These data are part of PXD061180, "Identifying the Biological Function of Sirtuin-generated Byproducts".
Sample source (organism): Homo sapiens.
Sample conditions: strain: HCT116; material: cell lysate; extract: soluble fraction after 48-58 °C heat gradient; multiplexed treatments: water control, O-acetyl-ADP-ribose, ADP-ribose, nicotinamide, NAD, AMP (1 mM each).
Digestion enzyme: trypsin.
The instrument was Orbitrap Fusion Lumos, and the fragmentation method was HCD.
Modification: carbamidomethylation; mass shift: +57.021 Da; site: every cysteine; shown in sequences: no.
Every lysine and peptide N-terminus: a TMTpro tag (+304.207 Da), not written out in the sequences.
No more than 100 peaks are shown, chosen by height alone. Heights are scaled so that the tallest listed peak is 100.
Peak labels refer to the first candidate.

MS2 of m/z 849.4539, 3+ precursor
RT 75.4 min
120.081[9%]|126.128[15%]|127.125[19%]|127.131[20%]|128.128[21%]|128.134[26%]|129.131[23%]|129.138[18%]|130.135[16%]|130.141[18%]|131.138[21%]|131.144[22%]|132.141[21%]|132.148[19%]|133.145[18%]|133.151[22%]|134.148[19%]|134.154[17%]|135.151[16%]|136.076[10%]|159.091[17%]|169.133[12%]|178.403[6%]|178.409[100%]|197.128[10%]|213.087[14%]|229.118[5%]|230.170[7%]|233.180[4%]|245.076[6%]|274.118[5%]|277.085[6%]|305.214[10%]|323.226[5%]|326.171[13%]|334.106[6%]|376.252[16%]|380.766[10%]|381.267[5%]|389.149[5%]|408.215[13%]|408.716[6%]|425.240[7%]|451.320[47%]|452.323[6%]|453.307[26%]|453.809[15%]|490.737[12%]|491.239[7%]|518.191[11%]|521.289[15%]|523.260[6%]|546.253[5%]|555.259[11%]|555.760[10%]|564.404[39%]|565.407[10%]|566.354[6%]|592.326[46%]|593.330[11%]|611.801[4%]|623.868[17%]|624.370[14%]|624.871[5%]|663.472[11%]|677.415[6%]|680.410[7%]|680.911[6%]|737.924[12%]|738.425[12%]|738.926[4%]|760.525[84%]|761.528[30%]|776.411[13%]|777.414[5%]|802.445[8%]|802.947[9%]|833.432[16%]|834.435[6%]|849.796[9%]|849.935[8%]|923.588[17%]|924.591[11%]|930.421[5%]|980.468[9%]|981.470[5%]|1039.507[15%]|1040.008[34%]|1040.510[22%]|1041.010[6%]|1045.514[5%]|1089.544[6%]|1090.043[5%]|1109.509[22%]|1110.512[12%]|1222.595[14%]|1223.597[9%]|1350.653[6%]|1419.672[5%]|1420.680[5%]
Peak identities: 126.128 reporter ion, 127.125 reporter ion, 127.131 reporter ion, 128.128 reporter ion, 128.134 reporter ion, 129.131 reporter ion, 129.138 reporter ion, 130.135 reporter ion, 130.141 reporter ion, 131.138 reporter ion, 131.144 reporter ion, 132.141 reporter ion, 132.148 reporter ion, 133.145 reporter ion, 133.151 reporter ion, 134.148 reporter ion, 134.154 reporter ion, 135.151 reporter ion, 136.076 Imm-Y, 159.091 Imm-W, 305.214 tag ion, 334.106 internal GM(ox)E, 380.766 y4^2, 381.267 y4^2 iso1, 389.149 internal PSGM(ox), 451.320 y1, 452.323 y1 iso1, 518.191 internal PSGM(ox)E, 521.289 b2, 564.404 y2, 565.407 y2 iso1, 592.326 b3, 593.330 b3 iso1, 663.472 y3, 760.525 y4, 761.528 y4 iso1, 776.411 b5, 777.414 b5 iso1, 833.432 b6, 834.435 b6 iso1, 923.588 y5, 924.591 y5 iso1, 980.468 b7, 981.470 b7 iso1, 1045.514 b8-64, 1109.509 b8, 1110.512 b8 iso1, 1222.595 b9, 1223.597 b9 iso1, 1350.653 b10, 1419.672 b11-18, 1420.680 b11-18 iso1
Potential peptides:
1) TDAPSGM(ox)ELQSWYPVIK	99%
Modifications: oxidation on M7
Formula: C103[13C]14H182N22[15N]4O34S
Precursor mass error: +0.6 ppm